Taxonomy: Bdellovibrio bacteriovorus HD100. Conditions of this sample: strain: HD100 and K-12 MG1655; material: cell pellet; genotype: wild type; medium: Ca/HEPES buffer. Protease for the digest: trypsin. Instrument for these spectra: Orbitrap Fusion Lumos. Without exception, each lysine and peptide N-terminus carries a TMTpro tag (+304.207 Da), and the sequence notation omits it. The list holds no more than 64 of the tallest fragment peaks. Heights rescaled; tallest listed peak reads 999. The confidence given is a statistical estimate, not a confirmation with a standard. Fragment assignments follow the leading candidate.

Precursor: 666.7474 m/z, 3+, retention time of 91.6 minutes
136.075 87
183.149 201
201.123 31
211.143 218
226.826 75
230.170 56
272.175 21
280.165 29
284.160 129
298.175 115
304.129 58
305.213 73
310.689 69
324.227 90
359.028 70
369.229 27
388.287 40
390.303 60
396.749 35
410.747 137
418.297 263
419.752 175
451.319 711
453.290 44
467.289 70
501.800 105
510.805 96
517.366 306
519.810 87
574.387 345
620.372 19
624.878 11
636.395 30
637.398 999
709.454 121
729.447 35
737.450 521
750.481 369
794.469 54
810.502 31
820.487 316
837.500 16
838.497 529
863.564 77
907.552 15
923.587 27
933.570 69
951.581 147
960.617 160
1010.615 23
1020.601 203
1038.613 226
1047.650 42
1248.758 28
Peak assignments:
451.32: y_1 +K
637.40: y_2 +W
750.48: y_3 +L
863.56: y_4 +L
960.62: y_5 +P
1047.65: y_6 +S
418.30: b_1 +L
517.37: b_2 +V
574.39: b_3 +G
737.45: b_4 +Y
838.50: b_5 +T
951.58: b_6 +I
1038.61: b_7 +S
1248.76: b_9 +PL
620.37: y_2-17
310.69: y_2-17^2+
820.49: b_5-18
933.57: b_6-18
1020.60: b_7-18
390.30: a_1
709.45: a_4
810.50: a_5
923.59: a_6
1010.62: a_7
183.15: int. PL-28
201.12: int. IS
211.14: int. PL
280.17: int. ISP-18
298.18: int. ISP
324.23: int. PLL
136.08: immonium Y
305.21: intact tag
Best match: LVGYTISPLLWK
Confidence: very high, 99%
Modified residues: only the fixed ones | Mass error: -0.3 ppm | Share of listed intensity explained: 82% | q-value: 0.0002 | Protein: DNA topoisomerase 1 (topA, Q6MP96) | Species: Bdellovibrio bacteriovorus | Residues the ladder does not order: none